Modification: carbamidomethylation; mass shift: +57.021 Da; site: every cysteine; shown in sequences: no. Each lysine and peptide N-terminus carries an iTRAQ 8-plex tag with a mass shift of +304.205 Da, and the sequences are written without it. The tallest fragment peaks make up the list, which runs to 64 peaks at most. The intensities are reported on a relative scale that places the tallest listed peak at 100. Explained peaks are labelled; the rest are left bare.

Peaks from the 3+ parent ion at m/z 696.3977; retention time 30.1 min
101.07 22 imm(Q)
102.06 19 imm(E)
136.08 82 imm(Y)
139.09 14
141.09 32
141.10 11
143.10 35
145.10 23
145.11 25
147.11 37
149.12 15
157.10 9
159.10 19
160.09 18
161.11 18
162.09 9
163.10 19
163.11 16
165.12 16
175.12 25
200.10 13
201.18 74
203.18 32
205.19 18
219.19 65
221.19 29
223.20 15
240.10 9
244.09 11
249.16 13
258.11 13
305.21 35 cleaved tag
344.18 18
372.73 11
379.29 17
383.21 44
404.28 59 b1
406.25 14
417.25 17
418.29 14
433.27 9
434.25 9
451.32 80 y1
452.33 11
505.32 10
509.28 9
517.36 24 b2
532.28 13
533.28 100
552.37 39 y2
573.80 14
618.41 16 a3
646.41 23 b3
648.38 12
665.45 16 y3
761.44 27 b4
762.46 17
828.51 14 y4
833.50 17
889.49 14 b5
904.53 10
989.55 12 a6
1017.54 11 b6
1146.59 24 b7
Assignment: VLEDQQEIYLTK [99%]
Mods: only the fixed ones
Chemical formula: C80[13C]14H155N21[15N]2O29
Theoretical neutral mass: 2086.1771 Da
Precursor mass error: -2.8 ppm
Intensity explained: 34%
Bond coverage: 11 of 11
Source protein: 3-oxoacyl-[acyl-carrier-protein] synthase 2 (MAE_14960, B0JUD0)
Species: Microcystis aeruginosa

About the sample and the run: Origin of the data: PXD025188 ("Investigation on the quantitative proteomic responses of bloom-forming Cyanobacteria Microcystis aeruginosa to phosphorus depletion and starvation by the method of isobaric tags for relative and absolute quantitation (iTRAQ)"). Taxonomy: Microcystis aeruginosa. Sample details: strain: FACHB-905; material: cells; medium: BG-11 with varied phosphorus; time: 7 days; mixed conditions: phosphorus 5.4 mg/L (2 replicates), 0.054 mg/L (3 replicates), 0 mg/L (3 replicates); fraction: SCX fraction 5. Enzymatic digestion was performed using trypsin. The instrument was Q Exactive HF, and the fragmentation method was HCD.